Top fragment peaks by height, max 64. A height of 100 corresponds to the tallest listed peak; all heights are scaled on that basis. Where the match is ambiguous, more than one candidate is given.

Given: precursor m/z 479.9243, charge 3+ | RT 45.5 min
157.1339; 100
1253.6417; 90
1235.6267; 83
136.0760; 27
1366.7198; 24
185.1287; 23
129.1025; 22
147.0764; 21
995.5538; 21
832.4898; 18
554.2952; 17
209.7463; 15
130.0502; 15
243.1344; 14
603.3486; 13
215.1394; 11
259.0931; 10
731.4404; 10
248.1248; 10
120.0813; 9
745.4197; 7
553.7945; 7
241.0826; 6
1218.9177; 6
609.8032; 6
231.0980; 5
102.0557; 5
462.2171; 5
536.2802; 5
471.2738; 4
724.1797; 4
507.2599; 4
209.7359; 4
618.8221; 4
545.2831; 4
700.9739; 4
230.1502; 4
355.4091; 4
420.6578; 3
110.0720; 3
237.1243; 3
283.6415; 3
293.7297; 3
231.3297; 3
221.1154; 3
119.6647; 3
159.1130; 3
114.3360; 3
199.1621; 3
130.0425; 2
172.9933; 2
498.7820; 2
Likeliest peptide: ALEEYTKKLNTQ, 99%
Molecular formula: C63H104N16O22
Theoretical neutral mass: 1436.7511 Da
Explained intensity: 79%
Protein: Apolipoprotein A-I (APOA1, P02647)
Residues: 256-267
Order not shown by the fragments: K8-N10
Ion assignments:
102.0557,imm(E)
130.0502,y1-NH3+
136.0760,imm(Y)
147.0764,y1+
157.1339,a2+
185.1287,b2+
215.1394,int(LE-CO)
230.1502,int(TK)
231.0980,y2-NH3+
241.0826,int(EE-H2O)
243.1344,int(LE)
248.1248,y2+
259.0931,int(EE)
553.7945,y9-H2O++
554.2952,y9-NH3++
603.3486,y5+
731.4404,y6+
832.4898,y7+
995.5538,y8+
1235.6267,y10-H2O+
1253.6417,y10+
1366.7198,y11+

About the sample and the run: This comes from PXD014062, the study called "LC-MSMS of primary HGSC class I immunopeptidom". organism=Homo sapiens. Experimental condition: material: ovarian tumor tissue; clinical group: high-grade serous ovarian carcinoma; extract: MHC class I immunoprecipitated peptides (W6/32). There was no protease digestion in this experiment. Which instrument? Q Exactive HF.